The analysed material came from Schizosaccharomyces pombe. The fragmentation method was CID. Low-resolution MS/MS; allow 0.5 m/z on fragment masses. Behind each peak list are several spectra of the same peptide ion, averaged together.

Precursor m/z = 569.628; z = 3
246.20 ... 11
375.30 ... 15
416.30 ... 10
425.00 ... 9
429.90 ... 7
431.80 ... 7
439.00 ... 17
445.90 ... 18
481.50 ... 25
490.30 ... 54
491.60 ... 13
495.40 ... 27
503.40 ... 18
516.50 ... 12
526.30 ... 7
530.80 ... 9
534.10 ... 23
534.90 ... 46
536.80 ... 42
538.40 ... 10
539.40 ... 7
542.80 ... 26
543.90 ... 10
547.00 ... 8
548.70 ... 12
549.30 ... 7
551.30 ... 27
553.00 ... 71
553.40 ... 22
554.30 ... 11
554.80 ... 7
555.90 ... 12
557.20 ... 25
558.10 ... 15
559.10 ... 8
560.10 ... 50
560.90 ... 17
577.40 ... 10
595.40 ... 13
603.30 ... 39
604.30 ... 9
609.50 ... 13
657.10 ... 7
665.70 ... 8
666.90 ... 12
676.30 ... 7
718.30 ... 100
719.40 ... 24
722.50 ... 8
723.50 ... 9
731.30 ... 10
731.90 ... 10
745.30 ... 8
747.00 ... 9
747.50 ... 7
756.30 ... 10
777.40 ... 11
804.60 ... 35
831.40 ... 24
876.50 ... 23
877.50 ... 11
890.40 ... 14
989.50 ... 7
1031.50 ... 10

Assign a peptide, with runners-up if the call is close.
VPENHVSLIDIDEAR
Reliability: secure, 99%
Also possible: none found

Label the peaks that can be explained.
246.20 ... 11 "y_2"
375.30 ... 15 "y_3"
416.30 ... 10 "y_7(2+)"
425.00 ... 9 "?"
429.90 ... 7 "b_8-H2O(2+)"
431.80 ... 7 "?"
439.00 ... 17 "b_8(2+)"
445.90 ... 18 "?"
481.50 ... 25 "?"
490.30 ... 54 "y_4"
491.60 ... 13 "?"
495.40 ... 27 "b_9(2+)"
503.40 ... 18 "?"
516.50 ... 12 "y_9(2+)"
526.30 ... 7 "?"
530.80 ... 9 "?"
534.10 ... 23 "?"
534.90 ... 46 "?"
536.80 ... 42 "y_14(3+)"
538.40 ... 10 "?"
539.40 ... 7 "?"
542.80 ... 26 "?"
543.90 ... 10 "?"
547.00 ... 8 "?"
548.70 ... 12 "?"
549.30 ... 7 "a_5"
551.30 ... 27 "?"
553.00 ... 71 "b_10(2+)"
553.40 ... 22 "?"
554.30 ... 11 "?"
554.80 ... 7 "?"
555.90 ... 12 "?"
557.20 ... 25 "?"
558.10 ... 15 "?"
559.10 ... 8 "?"
560.10 ... 50 "?"
560.90 ... 17 "?"
577.40 ... 10 "b_5"
595.40 ... 13 "?"
603.30 ... 39 "y_5"
604.30 ... 9 "y_5 isotope"
609.50 ... 13 "b_11(2+)"
657.10 ... 7 "?"
665.70 ... 8 "?"
666.90 ... 12 "b_12(2+)"
676.30 ... 7 "b_6"
718.30 ... 100 "y_6"
719.40 ... 24 "y_6 isotope"
722.50 ... 8 "b_13-H2O(2+)"
723.50 ... 9 "?"
731.30 ... 10 "b_13(2+)"
731.90 ... 10 "?"
745.30 ... 8 "?"
747.00 ... 9 "?"
747.50 ... 7 "?"
756.30 ... 10 "?"
777.40 ... 11 "?"
804.60 ... 35 "y_14(2+)"
831.40 ... 24 "y_7"
876.50 ... 23 "b_8"
877.50 ... 11 "b_8 isotope"
890.40 ... 14 "?"
989.50 ... 7 "b_9"
1031.50 ... 10 "y_9"

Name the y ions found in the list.
y2, y3, y4, y5, y6, y7, y9 and y14.

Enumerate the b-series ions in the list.
b5, b6, b8, b9, b10, b11, b12 and b13.

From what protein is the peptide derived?
Uncharacterized FAD-binding protein C12C2.03c (SPBC12C2.03c, Q09744), residues 94 to 108.

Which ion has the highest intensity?
m/z: 718.30 | Ion: y_6 | Description: the last 6 residues (DIDEAR), charge 1+